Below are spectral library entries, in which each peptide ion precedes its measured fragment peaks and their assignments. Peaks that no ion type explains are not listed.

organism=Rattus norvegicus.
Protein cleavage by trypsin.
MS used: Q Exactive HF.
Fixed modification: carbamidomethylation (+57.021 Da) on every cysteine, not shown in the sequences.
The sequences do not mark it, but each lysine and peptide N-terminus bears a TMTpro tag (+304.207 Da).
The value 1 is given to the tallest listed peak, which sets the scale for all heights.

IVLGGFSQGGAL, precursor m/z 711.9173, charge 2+
120.0808|0.761 [imm(F)]; 186.0873|0.119 [GGA internal]
203.1390|0.077 [y2]; 273.1182|0.065 [SQG internal]
305.2146|0.172 [cleaved tag]; 330.1393|0.053 [SQGG internal]
390.3037|0.094 [a1]; 418.2988|0.351 [b1]
517.3672|0.439 [b2]; 630.4512|0.354 [b3]
687.4731|0.300 [b4]; 744.4945|1.000 [b5]
863.5678|0.193 [a6]; 891.5630|0.531 [b6]
960.5864|0.093 [b7-18]; 978.5974|0.185 [b7]
1088.6442|0.060 [b8-18]; 1106.6542|0.042 [b8]
1145.6636|0.062 [b9-18]
Conf.: confident